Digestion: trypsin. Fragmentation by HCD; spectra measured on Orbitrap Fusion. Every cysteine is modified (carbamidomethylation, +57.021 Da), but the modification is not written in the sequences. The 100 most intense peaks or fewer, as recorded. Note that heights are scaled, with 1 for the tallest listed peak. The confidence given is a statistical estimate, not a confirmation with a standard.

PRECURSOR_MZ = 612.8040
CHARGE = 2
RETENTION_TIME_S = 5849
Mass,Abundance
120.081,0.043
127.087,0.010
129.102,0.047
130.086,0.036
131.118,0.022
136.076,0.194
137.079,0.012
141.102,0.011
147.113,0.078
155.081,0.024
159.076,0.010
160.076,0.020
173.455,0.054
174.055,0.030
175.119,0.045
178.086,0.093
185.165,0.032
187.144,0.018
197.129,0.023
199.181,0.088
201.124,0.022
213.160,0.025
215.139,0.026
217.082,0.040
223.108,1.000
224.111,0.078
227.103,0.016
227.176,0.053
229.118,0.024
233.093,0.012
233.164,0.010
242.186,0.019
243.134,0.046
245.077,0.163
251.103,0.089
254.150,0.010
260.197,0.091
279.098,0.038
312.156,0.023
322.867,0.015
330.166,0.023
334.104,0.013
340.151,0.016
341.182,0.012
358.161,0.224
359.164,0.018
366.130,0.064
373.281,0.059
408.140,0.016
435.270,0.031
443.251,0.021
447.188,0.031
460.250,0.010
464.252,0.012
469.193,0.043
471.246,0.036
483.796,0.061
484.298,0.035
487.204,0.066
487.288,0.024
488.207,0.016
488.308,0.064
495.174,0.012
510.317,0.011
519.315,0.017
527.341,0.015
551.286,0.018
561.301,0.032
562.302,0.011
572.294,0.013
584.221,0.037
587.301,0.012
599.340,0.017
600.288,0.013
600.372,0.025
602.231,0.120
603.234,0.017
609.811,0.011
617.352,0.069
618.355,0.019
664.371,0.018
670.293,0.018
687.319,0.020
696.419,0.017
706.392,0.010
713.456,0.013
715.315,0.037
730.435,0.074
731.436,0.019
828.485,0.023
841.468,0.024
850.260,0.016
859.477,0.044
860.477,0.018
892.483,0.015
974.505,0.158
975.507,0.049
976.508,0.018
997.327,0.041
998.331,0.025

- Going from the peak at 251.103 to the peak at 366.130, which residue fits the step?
  The separation is 115.027, consistent with aspartate (D) at residue mass 115.027.

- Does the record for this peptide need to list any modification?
  None to report.

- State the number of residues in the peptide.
  Its length is 10 residues.

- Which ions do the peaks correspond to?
  129.102	y1-H2O
130.086	y1-NH3
136.076	immonium Y
137.079	immonium Y M+1
147.113	y1
199.181	internal IL-CO
201.124	internal DI-CO
215.139	internal EL-CO
217.082	internal DE-CO
223.108	a2
224.111	a2 M+1
227.176	internal IL
229.118	internal DI
233.093	b2-H2O
242.186	y2-H2O
243.134	internal EL
245.077	internal DE
251.103	b2
260.197	y2
279.098	internal YD
340.151	internal DEL-H2O
358.161	internal DEL
359.164	internal DEL M+1
366.130	b3
373.281	y3
408.140	internal YDE
471.246	internal LEDI
487.204	internal DELE
488.207	internal DELE M+1
488.308	y4
495.174	b4
599.340	y5-H2O
617.352	y5
618.355	y5 M+1
730.435	y6
731.436	y6 M+1
841.468	y7-H2O
859.477	y7
860.477	y7 M+1
974.505	y8
975.507	y8 M+1
976.508	y8 M+2

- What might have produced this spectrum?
  SYDELEDILK
How sure: 0.99
Alternative assignments: n/a

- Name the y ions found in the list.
  y1, y2, y3, y4, y5, y6, y7 and y8.

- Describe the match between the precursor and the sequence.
  The calculated m/z equals 612.8034; accordingly, the error equals +1.1 ppm.